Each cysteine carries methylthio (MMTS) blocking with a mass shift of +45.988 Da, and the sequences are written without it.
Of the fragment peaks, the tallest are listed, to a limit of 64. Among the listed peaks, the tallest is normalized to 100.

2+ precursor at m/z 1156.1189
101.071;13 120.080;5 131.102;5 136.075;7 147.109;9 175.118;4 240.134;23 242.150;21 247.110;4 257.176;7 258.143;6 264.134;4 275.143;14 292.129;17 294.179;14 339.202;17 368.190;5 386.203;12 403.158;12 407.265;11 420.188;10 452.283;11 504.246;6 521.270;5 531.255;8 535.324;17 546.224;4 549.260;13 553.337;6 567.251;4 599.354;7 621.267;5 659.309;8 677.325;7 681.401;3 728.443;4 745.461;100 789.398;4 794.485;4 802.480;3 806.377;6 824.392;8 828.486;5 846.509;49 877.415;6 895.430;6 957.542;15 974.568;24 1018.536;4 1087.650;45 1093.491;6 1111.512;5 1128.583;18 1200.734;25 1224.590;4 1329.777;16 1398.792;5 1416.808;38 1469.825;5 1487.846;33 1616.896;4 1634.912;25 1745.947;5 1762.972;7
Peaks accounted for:
294.179  y2
407.265  y3
535.324  y4
745.461  y6
846.509  y7
974.568  y8
1087.650  y9
1200.734  y10
1329.777  y11
1416.808  y12
1487.846  y13
1634.912  y14
1762.972  y15
258.143  b3
386.203  b4
677.325  b6
824.392  b7
895.430  b8
1111.512  b10
1224.590  b11
957.542  y8-NH3
1398.792  y12-H2O
1469.825  y13-H2O
1616.896  y14-H2O
1745.947  y15-NH3
240.134  b3-H2O
368.190  b4-H2O
531.255  b5-H2O
659.309  b6-H2O
806.377  b7-H2O
877.415  b8-H2O
1093.491  b10-H2O
242.150  IQ internal
264.134  QY-CO internal
292.129  QY internal
339.202  PIQ internal
420.188  QYQ internal
452.283  PIQL internal
567.251  QYQF internal
599.354  PIQLF internal
101.071  imm Q
120.080  imm F
136.075  imm Y
Call: GSIQYQFASEILQTPIQLFK
Reliability: high
Modified residues: none | Elemental formula: C108H167N25O31 | Matched intensity: 83% | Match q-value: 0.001 | Observed mass: 2310.223 Da

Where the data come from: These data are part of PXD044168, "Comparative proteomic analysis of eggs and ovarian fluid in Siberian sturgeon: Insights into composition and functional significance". The analysed material came from Acipenser baerii. Comparative proteomic study of eggs and ovarian fluid collected from the same five hormonally stimulated Siberian sturgeon females in the spawning season. The aim was to characterise the protein composition of both materials and identify differentially abundant proteins and their functions. The proteins underwent trypsin digestion. Measurements were performed with Orbitrap Exploris 480 as the instrument.